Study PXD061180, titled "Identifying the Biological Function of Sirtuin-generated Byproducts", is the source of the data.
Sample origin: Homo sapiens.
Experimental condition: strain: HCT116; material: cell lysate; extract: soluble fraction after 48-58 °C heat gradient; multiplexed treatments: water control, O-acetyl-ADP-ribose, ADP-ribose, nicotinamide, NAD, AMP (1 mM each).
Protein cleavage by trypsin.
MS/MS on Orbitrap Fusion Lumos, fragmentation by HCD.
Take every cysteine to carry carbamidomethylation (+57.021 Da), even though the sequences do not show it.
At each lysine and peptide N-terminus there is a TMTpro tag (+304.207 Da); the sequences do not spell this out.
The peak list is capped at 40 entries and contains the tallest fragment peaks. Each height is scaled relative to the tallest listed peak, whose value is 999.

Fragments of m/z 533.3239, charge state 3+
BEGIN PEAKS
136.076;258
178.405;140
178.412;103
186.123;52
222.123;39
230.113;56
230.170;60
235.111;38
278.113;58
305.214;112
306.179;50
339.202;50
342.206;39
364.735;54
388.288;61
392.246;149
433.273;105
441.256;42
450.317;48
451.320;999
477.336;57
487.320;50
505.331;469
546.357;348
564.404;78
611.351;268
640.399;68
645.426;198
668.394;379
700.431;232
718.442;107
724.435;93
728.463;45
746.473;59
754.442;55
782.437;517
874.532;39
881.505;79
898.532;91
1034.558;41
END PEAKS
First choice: GALVTQLCK (near certain)
Mods: only the fixed ones
Calculated monoisotopic mass: 1596.9518 Da
Precursor error: -1.2 ppm
Share of listed intensity explained: 40%
Cleavages seen: 7 of 8
Source protein: Trafficking protein particle complex subunit 3 (TRAPPC3, O43617)
Location: 24-32
Organism: Homo sapiens
Peptide ends: one end was not made by the enzyme
Order not fixed by the main ion series: G1-A2
Annotation: 451.320 is y(1), 546.357 is b(3), 611.351 is y(2), 645.426 is b(4), 305.214 is cleaved tag, 433.273 is b(2), 724.435 is y(3), 746.473 is b(5), 306.179 is y(2)²⁺, 728.463 is b(5)-H2O, 874.532 is b(6)